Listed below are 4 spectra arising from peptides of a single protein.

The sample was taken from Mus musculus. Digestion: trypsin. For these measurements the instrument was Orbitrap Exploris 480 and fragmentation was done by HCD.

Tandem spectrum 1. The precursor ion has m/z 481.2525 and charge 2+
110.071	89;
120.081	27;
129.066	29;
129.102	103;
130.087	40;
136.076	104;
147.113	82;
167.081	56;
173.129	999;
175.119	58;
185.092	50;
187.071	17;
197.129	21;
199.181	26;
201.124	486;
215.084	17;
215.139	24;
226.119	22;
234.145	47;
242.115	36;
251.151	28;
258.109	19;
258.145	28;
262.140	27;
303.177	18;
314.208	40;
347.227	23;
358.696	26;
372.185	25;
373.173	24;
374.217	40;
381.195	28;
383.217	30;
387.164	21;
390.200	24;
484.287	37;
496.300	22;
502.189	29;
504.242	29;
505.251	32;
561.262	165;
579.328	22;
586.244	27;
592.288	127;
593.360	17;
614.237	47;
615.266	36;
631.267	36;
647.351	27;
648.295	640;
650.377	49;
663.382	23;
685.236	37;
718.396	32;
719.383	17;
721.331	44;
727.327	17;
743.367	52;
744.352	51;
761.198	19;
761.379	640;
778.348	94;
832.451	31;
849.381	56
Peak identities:
y1 147.113
y2 262.140
y3 390.200
y4 504.242
y5 561.262
y6 648.295
y7 761.379
y7++ 381.195
b2 201.124
b3 314.208
y1-H2O 129.102
y1-NH3 130.087
y3-H2O 372.185
y3-NH3 373.173
y6-NH3 631.267
y7-H2O 743.367
y7-NH3 744.352
a2 173.129
internal LSG 258.145
internal SGNQ 387.164
Possible identities:
1) SLLSGNQDK [very strong]

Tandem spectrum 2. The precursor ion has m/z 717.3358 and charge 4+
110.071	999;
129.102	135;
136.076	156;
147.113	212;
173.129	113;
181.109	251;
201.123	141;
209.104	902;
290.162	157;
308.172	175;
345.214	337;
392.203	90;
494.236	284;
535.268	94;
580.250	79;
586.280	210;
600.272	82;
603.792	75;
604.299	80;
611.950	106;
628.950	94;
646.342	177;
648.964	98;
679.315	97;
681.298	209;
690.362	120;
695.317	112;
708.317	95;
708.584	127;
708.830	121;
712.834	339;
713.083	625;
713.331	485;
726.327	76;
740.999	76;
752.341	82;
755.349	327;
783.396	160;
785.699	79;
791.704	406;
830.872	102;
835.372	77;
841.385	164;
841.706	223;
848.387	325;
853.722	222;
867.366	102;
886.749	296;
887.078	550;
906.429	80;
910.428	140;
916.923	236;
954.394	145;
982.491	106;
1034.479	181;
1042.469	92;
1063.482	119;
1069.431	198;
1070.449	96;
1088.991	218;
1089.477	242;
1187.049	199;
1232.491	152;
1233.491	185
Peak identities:
y1 147.113
y3 345.214
y6 646.342
y7 783.396
y7++ 392.203
y9 982.491
y10++ 535.268
y11++ 603.792
y14++ 755.349
y15++ 848.387
y16++ 916.923
y19++ 1088.991
y19+++ 726.327
y21++ 1187.049
y21+++ 791.704
y23+++ 853.722
y24+++ 886.749
y25+++ 910.428
b2 209.104
b3 308.172
b5 494.236
b7 690.362
b9 906.429
b10 1034.479
b11++ 586.280
b12++ 679.315
b15++ 830.872
b17+++ 628.950
b19++ 1042.469
b19+++ 695.317
b20+++ 740.999
b23+++ 841.385
y1-H2O 129.102
b3-H2O 290.162
a2 181.109
p-H2O++++ 712.834
p-NH3++++ 713.083
imm. H 110.071
y11++ 13C 604.299
p-NH3++++ 13C 713.331
y24+++ 13C 887.078
Possible identities:
1) HAVGEPVSEQHWSSEHSAQHATEPTK [very strong]

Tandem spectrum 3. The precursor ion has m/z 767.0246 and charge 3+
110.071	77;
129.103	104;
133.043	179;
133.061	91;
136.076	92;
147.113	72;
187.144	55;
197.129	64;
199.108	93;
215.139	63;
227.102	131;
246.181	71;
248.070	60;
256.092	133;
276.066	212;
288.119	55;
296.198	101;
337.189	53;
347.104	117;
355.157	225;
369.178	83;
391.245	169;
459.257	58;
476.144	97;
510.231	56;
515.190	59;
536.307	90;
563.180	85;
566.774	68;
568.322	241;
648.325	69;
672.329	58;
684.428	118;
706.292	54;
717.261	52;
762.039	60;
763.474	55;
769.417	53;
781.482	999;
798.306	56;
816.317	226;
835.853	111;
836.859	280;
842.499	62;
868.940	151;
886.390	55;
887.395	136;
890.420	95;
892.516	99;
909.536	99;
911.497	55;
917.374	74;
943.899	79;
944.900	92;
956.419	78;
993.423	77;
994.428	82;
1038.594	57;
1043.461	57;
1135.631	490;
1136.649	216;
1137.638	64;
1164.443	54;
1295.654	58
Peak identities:
y1 147.113
y2 246.181
y6 684.428
y7 781.482
y7++ 391.245
y8 909.536
y9 1038.594
y10 1135.631
y10++ 568.322
y11 1295.654
y11++ 648.325
y16++ 868.940
b2 276.066
b3 347.104
b4 476.144
b5 563.180
b7 717.261
b8 816.317
b9 917.374
b11 1164.443
y1-H2O 129.103
y7-H2O 763.474
y8-NH3 892.516
b8-H2O 798.306
a2 248.070
internal PE-CO 199.108
internal PE 227.102
internal AES 288.119
internal C(cam)PEQ 515.190
internal PPEIV 536.307
imm. C(cam) 133.043
Possible identities:
1) DC(cam)AESPGVTSC(cam)PEQPPEIVVK [very strong]

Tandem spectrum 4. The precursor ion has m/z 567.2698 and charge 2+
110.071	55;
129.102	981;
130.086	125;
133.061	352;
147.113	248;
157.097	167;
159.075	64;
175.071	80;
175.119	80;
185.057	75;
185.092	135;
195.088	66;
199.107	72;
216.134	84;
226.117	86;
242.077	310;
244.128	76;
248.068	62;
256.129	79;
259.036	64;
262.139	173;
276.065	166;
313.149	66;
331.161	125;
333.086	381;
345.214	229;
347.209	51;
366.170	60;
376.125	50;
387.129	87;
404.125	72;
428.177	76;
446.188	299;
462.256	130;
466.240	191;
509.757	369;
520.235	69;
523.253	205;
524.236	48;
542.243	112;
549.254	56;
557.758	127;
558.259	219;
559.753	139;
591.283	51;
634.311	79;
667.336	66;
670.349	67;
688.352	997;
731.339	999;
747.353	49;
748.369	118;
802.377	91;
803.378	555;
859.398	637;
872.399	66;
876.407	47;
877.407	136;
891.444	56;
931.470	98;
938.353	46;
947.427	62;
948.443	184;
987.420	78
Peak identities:
y1 147.113
y2 262.139
y4 462.256
y6 688.352
y7 803.378
y8 931.470
y8++ 466.240
y9++ 509.757
b3 331.161
b4 446.188
b8 872.399
b9 987.420
y1-H2O 129.102
y1-NH3 130.086
y2-H2O 244.128
b2-H2O 185.057
b3-H2O 313.149
b4-H2O 428.177
a2 175.071
p-H2O++ 558.259
internal PESLD 542.243
Possible identities:
1) DSKDPESLDK [very strong]

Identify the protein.
Microtubule-associated protein (Map4, A0A0G2JFH2).

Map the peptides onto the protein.
DCAESPGVTSCPEQPPEIVVK (196-216), SLLSGNQDK (231-239), HAVGEPVSEQHWSSEHSAQHATEPTK (864-889), DSKDPESLDK (960-969).

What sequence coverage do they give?
They cover 66 of 1441 residues (5%).